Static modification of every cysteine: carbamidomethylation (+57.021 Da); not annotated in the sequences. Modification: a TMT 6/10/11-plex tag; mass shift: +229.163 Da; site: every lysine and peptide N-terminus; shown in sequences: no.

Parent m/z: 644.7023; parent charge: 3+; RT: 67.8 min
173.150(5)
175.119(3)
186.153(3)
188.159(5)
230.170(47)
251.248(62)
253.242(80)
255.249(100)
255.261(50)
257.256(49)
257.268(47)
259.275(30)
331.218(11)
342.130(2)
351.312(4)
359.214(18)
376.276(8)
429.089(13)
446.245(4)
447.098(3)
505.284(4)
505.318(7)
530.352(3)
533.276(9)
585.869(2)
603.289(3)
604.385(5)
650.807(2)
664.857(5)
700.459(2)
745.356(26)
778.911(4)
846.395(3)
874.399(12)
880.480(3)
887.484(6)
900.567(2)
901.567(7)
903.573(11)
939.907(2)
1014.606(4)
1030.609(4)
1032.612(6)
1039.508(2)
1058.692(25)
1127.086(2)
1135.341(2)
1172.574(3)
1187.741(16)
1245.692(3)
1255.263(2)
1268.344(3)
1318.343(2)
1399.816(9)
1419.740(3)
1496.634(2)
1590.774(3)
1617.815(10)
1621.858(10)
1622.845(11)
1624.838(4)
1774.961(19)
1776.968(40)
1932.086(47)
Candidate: ESSPDEPKVEK
Reliability: very strong
Next best: -
Mods: only the fixed ones
Mass error: +1.6 ppm
Explained intensity: 29%
Bond coverage: 8 of 10
Precursor neutral mass: 1931.085 Da
Residues the ladder does not order: P4-D5, P7-K8
Assigned peaks: prec (1932.086); cleaved tag (230.170); b5 (745.356); y5 (1058.692); b1 (359.214); y6 (1187.741); b6 (874.399); a1 (331.218); y8 (1399.816); b3 (533.276); y1 (376.276); y2 (505.318); b8++ (664.857); y3 (604.385); b10++ (778.911); b2 (446.245); a3 (505.284)

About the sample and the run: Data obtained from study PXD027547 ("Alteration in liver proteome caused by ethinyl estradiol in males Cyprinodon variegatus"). The sample under study is from Cyprinodon variegatus. Sample conditions: run type: fraction series; material: liver; sex: male; TMT mix: 5 ethinyl estradiol 100 ng/L pools and 5 solvent control (DMSO) pools; time: 7 days exposure. Protease used: trypsin. The experiment used LTQ Orbitrap Elite as its mass spectrometer.